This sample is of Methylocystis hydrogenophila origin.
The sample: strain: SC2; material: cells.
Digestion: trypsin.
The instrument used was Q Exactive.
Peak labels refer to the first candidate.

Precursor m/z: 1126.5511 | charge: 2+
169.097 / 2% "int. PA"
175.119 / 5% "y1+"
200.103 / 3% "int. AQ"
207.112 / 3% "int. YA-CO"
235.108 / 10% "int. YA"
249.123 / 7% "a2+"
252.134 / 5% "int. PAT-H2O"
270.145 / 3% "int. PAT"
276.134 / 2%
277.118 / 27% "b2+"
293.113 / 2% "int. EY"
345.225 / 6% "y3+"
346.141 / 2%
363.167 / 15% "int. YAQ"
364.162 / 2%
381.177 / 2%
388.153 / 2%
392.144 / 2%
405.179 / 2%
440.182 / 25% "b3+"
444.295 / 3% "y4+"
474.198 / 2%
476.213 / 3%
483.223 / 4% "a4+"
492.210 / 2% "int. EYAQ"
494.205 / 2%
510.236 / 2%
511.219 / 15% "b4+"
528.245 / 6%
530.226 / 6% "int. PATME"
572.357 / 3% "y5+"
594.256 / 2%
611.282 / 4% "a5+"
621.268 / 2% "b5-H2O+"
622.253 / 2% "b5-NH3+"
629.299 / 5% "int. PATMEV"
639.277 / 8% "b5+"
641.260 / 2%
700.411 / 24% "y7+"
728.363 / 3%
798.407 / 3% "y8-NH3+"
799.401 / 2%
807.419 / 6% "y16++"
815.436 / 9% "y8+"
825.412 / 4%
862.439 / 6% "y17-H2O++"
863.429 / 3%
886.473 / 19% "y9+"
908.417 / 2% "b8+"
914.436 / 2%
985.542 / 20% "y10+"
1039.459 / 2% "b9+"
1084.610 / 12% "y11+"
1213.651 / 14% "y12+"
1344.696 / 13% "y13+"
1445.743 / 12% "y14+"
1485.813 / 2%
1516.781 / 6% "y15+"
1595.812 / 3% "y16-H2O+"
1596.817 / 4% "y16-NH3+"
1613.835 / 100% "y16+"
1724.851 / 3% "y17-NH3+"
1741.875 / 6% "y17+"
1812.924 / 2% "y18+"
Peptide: FEYAQPATMEVVADGAQVAVR 0.99
Modified residues: none
Intensity explained: 90%
Neutral mass: 2251.088 Da